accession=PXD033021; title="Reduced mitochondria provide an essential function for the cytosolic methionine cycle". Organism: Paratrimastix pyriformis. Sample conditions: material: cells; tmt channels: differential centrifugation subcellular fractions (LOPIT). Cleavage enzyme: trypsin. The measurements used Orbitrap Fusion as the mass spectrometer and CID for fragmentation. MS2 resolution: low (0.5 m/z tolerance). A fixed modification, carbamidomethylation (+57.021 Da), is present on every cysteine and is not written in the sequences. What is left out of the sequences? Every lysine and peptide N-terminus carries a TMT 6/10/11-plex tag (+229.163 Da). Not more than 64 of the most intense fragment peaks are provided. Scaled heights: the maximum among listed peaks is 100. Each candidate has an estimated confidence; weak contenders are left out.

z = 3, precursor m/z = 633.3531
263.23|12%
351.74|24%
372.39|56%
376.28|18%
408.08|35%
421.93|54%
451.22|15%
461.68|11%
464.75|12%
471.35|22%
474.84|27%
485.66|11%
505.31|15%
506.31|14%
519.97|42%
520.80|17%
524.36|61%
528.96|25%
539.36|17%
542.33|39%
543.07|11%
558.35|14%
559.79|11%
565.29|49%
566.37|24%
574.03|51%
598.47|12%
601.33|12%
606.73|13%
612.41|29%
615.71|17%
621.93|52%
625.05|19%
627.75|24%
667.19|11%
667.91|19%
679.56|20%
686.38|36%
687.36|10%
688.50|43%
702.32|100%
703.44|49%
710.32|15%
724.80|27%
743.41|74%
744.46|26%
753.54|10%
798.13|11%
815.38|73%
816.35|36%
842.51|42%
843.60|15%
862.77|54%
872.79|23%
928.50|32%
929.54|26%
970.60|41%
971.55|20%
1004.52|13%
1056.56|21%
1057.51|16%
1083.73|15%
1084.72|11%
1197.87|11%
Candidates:
#1 QLSQGVQILHNFER | 0.99
Elemental formula: C81[13C]4H137N24[15N]O24 | Precursor error: +0.1 ppm | Explained intensity: 52% | Cleavages seen: 12 of 13 | Organism: Paratrimastix pyriformis | Order taken from the database: Q1-L2
Ions assigned:
351.74 y5++
451.22 y3
464.75 y7++
471.35 b2
528.96 y8++
542.33 b8++
558.35 b3
565.29 y4
566.37 y4 isotope
606.73 y10++
686.38 b4
687.36 b4 isotope
702.32 y5
703.44 y5 isotope
743.41 b5
744.46 b5 isotope
798.13 b12++
815.38 y6
816.35 y6 isotope
842.51 b6
843.60 b6 isotope
862.77 b13++
928.50 y7
970.60 b7
971.55 b7 isotope
1056.56 y8
1057.51 y8 isotope
1083.73 b8
1084.72 b8 isotope